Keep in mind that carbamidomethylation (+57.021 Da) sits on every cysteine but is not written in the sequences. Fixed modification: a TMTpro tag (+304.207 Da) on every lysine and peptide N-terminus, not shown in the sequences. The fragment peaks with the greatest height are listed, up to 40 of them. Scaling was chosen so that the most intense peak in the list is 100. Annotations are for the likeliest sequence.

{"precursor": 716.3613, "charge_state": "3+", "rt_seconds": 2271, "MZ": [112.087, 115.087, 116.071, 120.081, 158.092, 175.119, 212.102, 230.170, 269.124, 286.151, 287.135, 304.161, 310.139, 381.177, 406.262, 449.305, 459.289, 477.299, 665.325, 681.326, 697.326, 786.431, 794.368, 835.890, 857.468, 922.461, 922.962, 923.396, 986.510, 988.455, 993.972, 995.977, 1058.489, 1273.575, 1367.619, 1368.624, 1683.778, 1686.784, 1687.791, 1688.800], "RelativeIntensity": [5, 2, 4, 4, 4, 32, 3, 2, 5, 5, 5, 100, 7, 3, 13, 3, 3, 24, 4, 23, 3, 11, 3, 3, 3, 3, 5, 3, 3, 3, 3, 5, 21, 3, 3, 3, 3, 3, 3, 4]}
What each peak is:
112.087,imm R-NH3
120.081,imm F
158.092,y1-NH3
175.119,y1
212.102,internal PN
286.151,y2-H2O
287.135,y2-NH3
304.161,y2
310.139,internal PPD
381.177,internal APPD
406.262,b1
449.305,a2
459.289,b2-H2O
477.299,b2
665.325,y5
681.326,y11^2+
786.431,b5
794.368,y6
835.890,y14^2+
857.468,b6
922.461,b14^2+
922.962,b14^2+ iso1
1273.575,y10-NH3
Matches:
#1 TAPPDAPNREEVFDER [99%]
Mods: only the fixed ones
Share of listed intensity explained: 79%
Bond coverage: 8 of 15
Taxon: Homo sapiens
Specificity: one end was not made by the enzyme
Residues the ladder does not order: P3-D5, P7-E10, V12-D14

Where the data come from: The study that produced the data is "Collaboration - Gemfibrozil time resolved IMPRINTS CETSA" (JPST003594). Derived from Homo sapiens. The sample: strain: PC3; fraction: 17. The proteins were cleaved with trypsin. The measurements used Q Exactive as the mass spectrometer and HCD for fragmentation.